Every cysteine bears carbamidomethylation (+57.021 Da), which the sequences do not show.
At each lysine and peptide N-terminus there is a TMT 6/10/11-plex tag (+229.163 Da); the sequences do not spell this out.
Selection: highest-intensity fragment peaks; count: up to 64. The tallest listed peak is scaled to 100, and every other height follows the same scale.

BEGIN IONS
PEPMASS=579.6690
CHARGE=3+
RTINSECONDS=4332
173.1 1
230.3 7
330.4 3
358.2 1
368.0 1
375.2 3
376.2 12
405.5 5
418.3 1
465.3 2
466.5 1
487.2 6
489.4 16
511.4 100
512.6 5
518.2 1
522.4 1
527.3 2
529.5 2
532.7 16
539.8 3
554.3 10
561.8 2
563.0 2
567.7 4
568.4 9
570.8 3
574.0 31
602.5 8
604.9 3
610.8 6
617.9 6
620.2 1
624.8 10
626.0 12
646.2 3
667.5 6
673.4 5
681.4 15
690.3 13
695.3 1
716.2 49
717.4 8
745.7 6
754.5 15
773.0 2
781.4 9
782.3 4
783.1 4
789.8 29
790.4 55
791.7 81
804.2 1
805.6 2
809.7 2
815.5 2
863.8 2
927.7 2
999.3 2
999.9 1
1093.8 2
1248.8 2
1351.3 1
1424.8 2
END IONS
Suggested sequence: unidentified
Precursor neutral mass: 1735.985 Da

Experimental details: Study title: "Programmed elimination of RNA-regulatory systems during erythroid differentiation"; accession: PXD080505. Species in the dataset: Homo sapiens and Mus musculus. The study asks how the CTLH (GID) ubiquitin ligase complex, directed by YPEL5, eliminates RNA-regulatory proteins during late erythropoiesis. These runs are the 12 basic reversed-phase fractions of one TMT-multiplexed proteomics experiment on sorted blood reticulocytes, apparently comparing mice deficient in UBE2H or MAEA (CTLH pathway components) with controls. Conditions of this sample: material: sorted blood reticulocytes; method: TMT multiplexed, SPS-MS3 with FAIMS; fraction: BPRP fraction 06. Digested with trypsin. Fragmentation = CID. Fragments were measured at unit resolution, so match them within 0.5 m/z.